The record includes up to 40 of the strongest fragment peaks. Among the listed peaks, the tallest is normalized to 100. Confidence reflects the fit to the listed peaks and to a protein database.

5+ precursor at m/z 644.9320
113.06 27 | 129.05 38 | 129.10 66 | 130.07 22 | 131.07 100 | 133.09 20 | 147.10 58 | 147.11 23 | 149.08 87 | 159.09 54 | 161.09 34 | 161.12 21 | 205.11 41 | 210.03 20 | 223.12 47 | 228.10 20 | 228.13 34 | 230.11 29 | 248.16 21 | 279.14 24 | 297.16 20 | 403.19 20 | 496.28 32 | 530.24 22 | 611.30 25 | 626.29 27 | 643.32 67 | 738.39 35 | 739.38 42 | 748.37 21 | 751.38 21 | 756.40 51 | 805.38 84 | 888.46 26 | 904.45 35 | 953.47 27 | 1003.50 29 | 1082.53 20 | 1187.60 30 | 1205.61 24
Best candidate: INTQWLLTSGTTEANAWKSTLVGHDTFTK
ID confidence: very high, 99%
Mods: none
Formula: C144H222N38O46
Precursor error: +1.1 ppm
Matched intensity: 57%
Stretches of unproven order: I1-N2, T3-W5, L7-S9, G10-T11, T12-E13, A14-K18, S19-L21, T26-F27
Labelled peaks:
113.06 27 (?) | 129.05 38 (?) | 129.10 66 (y1-H2O) | 130.07 22 (?) | 131.07 100 (?) | 133.09 20 (?) | 147.10 58 (?) | 147.11 23 (y1) | 149.08 87 (?) | 159.09 54 (immonium W) | 161.09 34 (?) | 161.12 21 (?) | 205.11 41 (?) | 210.03 20 (?) | 223.12 47 (?) | 228.10 20 (?) | 228.13 34 (b2) | 230.11 29 (int. TQ) | 248.16 21 (y2) | 279.14 24 (?) | 297.16 20 (?) | 403.19 20 (y7 2+) | 496.28 32 (y4) | 530.24 22 (int. NTQW) | 611.30 25 (y5) | 626.29 27 (b5-NH3) | 643.32 67 (b5) | 738.39 35 (b6-H2O) | 739.38 42 (b6-NH3) | 748.37 21 (y6) | 751.38 21 (?) | 756.40 51 (b6) | 805.38 84 (y7) | 888.46 26 (y16 2+) | 904.45 35 (y8) | 953.47 27 (?) | 1003.50 29 (y18 2+) | 1082.53 20 (y20 2+) | 1187.60 30 (y11-H2O) | 1205.61 24 (y11)

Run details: The sample comes from Homo sapiens. Conditions of this sample: material: cultured cells incubated with human plasma; treatment: human plasma and biotin (TurboID proximity labeling); extract: streptavidin pull-down of biotinylated proteins. Digestion protease: trypsin. The spectra come from Q Exactive, and fragmentation was by HCD.